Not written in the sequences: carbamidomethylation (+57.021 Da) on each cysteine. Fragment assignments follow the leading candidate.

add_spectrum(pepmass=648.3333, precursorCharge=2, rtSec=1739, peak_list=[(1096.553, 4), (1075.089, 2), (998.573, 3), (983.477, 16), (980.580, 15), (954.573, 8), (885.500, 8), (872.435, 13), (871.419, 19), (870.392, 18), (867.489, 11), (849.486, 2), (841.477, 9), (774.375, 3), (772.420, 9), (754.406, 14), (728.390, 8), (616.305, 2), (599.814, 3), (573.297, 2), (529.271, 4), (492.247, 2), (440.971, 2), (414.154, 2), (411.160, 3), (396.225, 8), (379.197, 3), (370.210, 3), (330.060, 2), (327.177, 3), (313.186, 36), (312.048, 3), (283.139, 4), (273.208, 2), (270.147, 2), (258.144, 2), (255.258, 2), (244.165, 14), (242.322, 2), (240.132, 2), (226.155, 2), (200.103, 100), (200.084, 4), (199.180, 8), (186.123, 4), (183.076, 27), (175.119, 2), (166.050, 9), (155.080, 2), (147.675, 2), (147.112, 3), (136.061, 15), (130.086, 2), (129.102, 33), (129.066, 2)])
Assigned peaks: {"129.10": "y1-H2O", "130.09": "y1-NH3", "147.11": "y1", "183.08": "b2-NH3", "200.10": "b2", "226.16": "y2-H2O", "240.13": "EK-H2O internal", "244.17": "y2", "258.14": "EK internal", "313.19": "b3", "411.16": "y3", "492.25": "y8++", "772.42": "y7-H3PO4", "867.49": "b8-H2O", "870.39": "y7", "885.50": "b8", "983.48": "y8", "998.57": "y9-H3PO4", "1096.55": "y9"}
Putative IDs: {"AQIITEKTS[Phospho]PK": 0.85, "AQIITEKT[Phospho]SPK": 0.10}
Localization is not certain.
Modified residues: phosphorylation on S9
Chemical formula: C53H95N14O21P
Error: -1.0 ppm
Explained intensity: 61%
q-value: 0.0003
Source protein: Reticulon-4 (Rtn4, Q99P72)
Location: 481-491
Taxon: Mus musculus

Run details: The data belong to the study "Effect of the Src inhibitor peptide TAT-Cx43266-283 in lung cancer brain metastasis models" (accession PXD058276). Sample source (organism): Mus musculus. Sample conditions: extract: phosphopeptides (titanium dioxide enrichment). Digestion: trypsin. Source instrument: Q Exactive.